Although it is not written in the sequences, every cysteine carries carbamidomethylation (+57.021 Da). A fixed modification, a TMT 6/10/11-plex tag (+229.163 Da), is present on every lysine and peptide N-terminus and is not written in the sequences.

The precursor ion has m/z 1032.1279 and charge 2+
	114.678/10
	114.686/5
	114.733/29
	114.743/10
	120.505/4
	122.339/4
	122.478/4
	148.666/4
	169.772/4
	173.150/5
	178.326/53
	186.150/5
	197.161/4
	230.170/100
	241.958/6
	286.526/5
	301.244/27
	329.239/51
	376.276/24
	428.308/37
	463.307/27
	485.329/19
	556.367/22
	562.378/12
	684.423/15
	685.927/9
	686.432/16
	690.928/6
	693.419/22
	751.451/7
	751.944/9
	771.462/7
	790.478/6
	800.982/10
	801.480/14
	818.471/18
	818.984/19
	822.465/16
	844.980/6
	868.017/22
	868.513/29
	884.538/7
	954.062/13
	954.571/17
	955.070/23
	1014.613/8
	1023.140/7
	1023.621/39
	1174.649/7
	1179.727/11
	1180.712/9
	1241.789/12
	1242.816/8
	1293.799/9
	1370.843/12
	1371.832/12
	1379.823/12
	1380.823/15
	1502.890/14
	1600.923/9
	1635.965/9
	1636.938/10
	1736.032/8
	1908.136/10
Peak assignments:
230.170 → cleaved tag
301.244 → a1
329.239 → b1
376.276 → y1
428.308 → b2
463.307 → y2
485.329 → b3
556.367 → b4
562.378 → y3
684.423 → b5
685.927 → b9++
686.432 → b9++ isotope
693.419 → y4
751.451 → b10++
771.462 → b6
800.982 → b11++
801.480 → b11++ isotope
818.471 → y11++
822.465 → y5
868.017 → y12++
868.513 → y12++ isotope
884.538 → b7
1023.140 → precursor-H2O++
1023.621 → precursor-NH3++
1179.727 → y6
1241.789 → b8
1370.843 → b9
1379.823 → y8
1380.823 → y8 isotope
1635.965 → y11
Peptide call: VVGAQSLKEMVSK
Assignment confidence: very strong, 99%
Elemental formula: C83[13C]12H166N19[15N]3O25S; Error: -0.8 ppm; Intensity explained: 64%; Cleavages seen: 12 of 12; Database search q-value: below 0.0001; From protein: 6-phosphogluconate dehydrogenase, decarboxylating (PGD, P52209); Species: Homo sapiens; Precursor neutral mass: 2062.241 Da

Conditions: The sample under study is from Homo sapiens. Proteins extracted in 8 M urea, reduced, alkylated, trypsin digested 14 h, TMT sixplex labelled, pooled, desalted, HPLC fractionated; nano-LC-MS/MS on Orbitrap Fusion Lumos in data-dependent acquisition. Conditions of this sample: material: cultured cells. Protease for the digest: trypsin. Spectra from Orbitrap Fusion Lumos, fragmentation method HCD.